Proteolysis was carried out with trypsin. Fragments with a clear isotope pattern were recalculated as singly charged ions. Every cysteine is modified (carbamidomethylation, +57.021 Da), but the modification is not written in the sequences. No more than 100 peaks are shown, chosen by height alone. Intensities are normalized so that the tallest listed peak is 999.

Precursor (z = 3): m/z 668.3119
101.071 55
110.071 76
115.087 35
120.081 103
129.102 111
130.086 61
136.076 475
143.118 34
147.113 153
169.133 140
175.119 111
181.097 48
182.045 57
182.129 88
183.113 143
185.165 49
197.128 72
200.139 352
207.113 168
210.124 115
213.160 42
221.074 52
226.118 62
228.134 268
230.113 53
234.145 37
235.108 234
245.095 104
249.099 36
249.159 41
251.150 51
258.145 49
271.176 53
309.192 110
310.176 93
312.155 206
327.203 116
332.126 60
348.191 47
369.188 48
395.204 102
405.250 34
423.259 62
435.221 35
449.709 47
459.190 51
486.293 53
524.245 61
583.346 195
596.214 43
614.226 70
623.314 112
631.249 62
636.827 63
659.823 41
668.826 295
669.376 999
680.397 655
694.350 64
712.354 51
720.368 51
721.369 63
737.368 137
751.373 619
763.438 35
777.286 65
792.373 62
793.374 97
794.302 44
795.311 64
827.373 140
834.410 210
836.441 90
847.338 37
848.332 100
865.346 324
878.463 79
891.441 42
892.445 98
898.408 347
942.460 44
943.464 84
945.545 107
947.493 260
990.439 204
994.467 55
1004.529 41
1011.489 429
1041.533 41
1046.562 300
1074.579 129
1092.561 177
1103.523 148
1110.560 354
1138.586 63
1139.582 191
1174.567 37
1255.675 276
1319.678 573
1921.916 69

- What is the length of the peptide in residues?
  A total of 17 residues.

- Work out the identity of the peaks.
  147.11: y1, 486.29: y4, 583.35: y5, 680.40: y6, 942.46: y8, 1041.53: y9, 1138.59: y10, 631.25: b5, 794.30: b6, 865.35: b7, 129.10: y1-H2O, 130.09: y1-NH3, 258.15: y2-H2O, 763.44: y7-CH4SO, 878.46: y8-CH4SO, 1074.58: y10-CH4SO, 249.10: b2-NH3, 614.23: b5-NH3, 777.29: b6-NH3, 847.34: b7-H2O, 848.33: b7-NH3, 101.07: a1, 312.16: int(PVD), 405.25: int(PPPL), 459.19: int(PVDM(ox)), 110.07: Imm-H, 136.08: Imm-Y

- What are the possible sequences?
  QHDSYYAPVDM(ox)PPPLEK
Posterior probability: 99%

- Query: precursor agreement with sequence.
  Calculated m/z: 668.3120; error: -0.2 ppm.

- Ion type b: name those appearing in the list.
  b5, b6 and b7.

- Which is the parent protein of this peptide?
  Poly(RC)-binding protein 1 (LOC104245087, A0A1U7YI78, Nicotiana sylvestris), residues 342 to 358; it is shared, with other genes numbering 2.

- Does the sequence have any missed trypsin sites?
  No missed sites.